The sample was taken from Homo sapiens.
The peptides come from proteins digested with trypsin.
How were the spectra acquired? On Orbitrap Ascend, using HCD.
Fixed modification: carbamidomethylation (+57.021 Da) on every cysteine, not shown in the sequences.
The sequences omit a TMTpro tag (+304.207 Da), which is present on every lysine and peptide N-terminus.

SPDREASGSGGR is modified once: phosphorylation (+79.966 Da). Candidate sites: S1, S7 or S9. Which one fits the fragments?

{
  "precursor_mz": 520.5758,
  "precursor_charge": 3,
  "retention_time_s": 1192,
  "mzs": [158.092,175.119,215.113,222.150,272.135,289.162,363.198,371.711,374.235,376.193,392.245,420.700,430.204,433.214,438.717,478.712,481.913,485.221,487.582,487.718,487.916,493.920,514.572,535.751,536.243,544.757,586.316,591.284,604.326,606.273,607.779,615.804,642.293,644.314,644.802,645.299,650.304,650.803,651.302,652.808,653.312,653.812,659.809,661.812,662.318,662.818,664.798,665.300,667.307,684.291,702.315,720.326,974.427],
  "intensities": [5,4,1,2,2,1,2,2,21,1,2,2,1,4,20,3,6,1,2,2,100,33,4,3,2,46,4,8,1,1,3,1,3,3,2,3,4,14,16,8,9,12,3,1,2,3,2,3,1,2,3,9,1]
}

Compatible with y9^2 at 438.717, y11^2 at 544.757 and y8 at 720.326: S1. Not compatible: S7. Evidence: y9^2 at 438.717, y11^2 at 544.757 and y8 at 720.326. Fits S1. Does not fit S9. The modification is assigned to S1: S[Phospho]PDREASGSGGR.

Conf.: 0.99
Fragment ions: 175.119 [y1]; 289.162 [y3]; 376.193 [y4]; 433.214 [y5]; 591.284 [y7]; 720.326 [y8]; 438.717 [y9^2]; 544.757 [y11^2]; 684.291 [b3]; 420.700 [b4^2]; 485.221 [b5^2]; 664.798 [b10^2]; 158.092 [y1-NH3]; 215.113 [y2-NH3]; 272.135 [y3-NH3]; 702.315 [y8-H2O]; 430.204 [y9-NH3^2]; 974.427 [y10-NH3]; 487.718 [y10-NH3^2]; 535.751 [y11-H2O^2]; 536.243 [y11-NH3^2]; 586.316 [b3-H3PO4]; 371.711 [b4-H3PO4^2]; 615.804 [b10-H3PO4^2]; 644.314 [b11-H3PO4^2]; 487.916 [parent-H3PO4^3]; 514.572 [parent-H2O^3]